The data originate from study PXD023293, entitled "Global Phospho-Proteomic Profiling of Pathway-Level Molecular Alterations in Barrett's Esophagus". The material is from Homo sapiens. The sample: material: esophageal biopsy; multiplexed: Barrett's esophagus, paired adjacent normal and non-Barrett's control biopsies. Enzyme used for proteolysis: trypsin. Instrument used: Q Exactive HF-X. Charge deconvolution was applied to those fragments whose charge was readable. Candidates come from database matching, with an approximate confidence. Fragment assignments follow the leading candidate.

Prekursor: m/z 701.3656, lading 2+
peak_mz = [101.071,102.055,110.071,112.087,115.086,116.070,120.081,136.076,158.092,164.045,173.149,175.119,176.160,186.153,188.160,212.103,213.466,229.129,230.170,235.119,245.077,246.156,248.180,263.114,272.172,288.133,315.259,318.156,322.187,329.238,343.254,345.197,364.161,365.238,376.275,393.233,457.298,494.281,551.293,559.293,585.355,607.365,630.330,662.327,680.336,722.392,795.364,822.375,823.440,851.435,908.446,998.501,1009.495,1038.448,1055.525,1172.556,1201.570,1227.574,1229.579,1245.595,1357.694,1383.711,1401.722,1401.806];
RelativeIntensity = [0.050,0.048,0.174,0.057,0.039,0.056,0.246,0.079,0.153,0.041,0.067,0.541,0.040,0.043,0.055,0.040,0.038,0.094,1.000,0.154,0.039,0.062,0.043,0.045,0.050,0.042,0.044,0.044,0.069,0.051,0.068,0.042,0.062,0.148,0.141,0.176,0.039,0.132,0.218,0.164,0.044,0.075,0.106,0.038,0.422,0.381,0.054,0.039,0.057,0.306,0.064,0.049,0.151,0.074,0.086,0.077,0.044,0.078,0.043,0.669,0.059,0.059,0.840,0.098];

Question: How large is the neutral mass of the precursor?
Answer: The m/z less the proton mass (1.00728), all multiplied by 2, is 1400.717 Da.

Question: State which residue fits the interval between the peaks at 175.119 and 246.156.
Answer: The spacing of 71.037 matches alanine (A), whose residue mass is 71.037.

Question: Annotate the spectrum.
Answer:
ion	m/z
y1	175.119
y2	246.156
y5	551.293
y6	680.336
y7	795.364
y8	908.446
y9	1009.495
b1	393.233
b2	494.281
b3	607.365
b4	722.392
b5	851.435
b6	998.501
b7	1055.525
y1-NH3	158.092
y2-NH3	229.129
y6-H2O	662.327
a1	365.238
a5	823.440
parent	1401.722
internal DE	245.077
E immonium	102.055
R-NH3 immonium	112.087
F immonium	120.081
Y immonium	136.076
tag ion	230.170

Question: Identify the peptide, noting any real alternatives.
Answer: [+229.1629]-YTLDEFGTAR [99%]

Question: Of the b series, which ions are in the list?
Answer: b1, b2, b3, b4, b5, b6 and b7.